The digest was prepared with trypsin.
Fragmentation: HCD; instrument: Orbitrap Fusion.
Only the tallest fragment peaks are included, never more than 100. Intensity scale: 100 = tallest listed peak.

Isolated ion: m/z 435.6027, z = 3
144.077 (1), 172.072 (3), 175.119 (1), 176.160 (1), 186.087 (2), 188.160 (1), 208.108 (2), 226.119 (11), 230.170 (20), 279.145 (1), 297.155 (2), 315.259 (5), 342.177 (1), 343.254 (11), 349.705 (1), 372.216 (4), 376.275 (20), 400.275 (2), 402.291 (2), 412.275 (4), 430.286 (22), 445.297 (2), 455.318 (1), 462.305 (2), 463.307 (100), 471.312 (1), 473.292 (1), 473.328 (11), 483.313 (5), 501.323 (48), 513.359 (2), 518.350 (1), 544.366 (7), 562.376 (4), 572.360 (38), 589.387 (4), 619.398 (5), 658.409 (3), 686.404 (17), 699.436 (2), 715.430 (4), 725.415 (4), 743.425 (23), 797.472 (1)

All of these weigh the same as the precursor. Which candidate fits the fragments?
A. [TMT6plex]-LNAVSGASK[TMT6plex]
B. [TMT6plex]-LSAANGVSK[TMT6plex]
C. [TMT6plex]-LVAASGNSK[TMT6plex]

Selected: B, [TMT6plex]-LSAANGVSK[TMT6plex].

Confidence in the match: 0.99
Assignments:
144.077  int(NG-CO)
172.072  int(NG)
186.087  int(AN)
230.170  intact tag
315.259  a1
342.177  int(ANGV)
343.254  b1
376.275  y1
402.291  a2
412.275  b2-H2O
430.286  b2
445.297  y2-H2O
463.307  y2
473.328  a3
483.313  b3-H2O
501.323  b3
544.366  y3-H2O
562.376  y3
572.360  b4
619.398  y4
658.409  a5
686.404  b5
715.430  y5-H2O
725.415  b6-H2O
743.425  b6